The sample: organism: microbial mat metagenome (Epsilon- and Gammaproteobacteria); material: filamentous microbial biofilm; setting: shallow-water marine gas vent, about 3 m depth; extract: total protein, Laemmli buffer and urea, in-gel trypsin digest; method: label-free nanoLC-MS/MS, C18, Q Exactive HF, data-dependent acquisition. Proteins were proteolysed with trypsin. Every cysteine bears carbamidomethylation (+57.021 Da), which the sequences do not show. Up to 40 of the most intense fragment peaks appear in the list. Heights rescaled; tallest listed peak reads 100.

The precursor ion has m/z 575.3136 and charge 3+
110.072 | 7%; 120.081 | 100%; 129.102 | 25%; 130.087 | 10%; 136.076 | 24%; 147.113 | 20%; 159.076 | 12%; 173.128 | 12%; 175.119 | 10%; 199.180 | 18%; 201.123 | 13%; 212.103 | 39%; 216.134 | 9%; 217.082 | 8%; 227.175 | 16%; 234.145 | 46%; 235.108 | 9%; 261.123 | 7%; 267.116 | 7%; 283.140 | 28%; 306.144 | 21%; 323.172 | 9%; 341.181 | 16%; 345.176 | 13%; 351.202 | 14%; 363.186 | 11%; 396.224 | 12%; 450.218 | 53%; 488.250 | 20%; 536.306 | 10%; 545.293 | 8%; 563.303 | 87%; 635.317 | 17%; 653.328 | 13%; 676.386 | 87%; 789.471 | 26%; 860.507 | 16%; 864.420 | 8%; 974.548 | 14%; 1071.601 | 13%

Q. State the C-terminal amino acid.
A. Residue: lysine (K).

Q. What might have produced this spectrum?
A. TGFFSLPNALILSESK
P(correct): 0.99
Runners-up: nothing close

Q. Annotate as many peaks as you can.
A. y1 (147.113), y2 (234.145), y3 (363.186), y4 (450.218), y5 (563.303), y6 (676.386), y7 (789.471), y8 (860.507), y9 (974.548), y10 (1071.601), y10^2 (536.306), b2 (159.076), b3 (306.144), b6 (653.328), b8 (864.420), y1-H2O (129.102), y1-NH3 (130.087), y2-H2O (216.134), y3-H2O (345.176), y5-H2O (545.293), b6-H2O (635.317), SL-CO internal (173.128), LI-CO internal (199.180), SL internal (201.123), PN internal (212.103), SE internal (217.082), LI internal (227.175), FS internal (235.108), PNA internal (283.140), LPNA internal (396.224), F immonium (120.081)

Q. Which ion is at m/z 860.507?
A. The peak at m/z 860.507 is assigned to y8, which represents the last 8 residues (ALILSESK), charge 1+.

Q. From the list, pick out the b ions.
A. b2, b3, b6 and b8.

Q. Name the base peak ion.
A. Peak at m/z 120.081, assigned F immonium: the immonium ion of phenylalanine.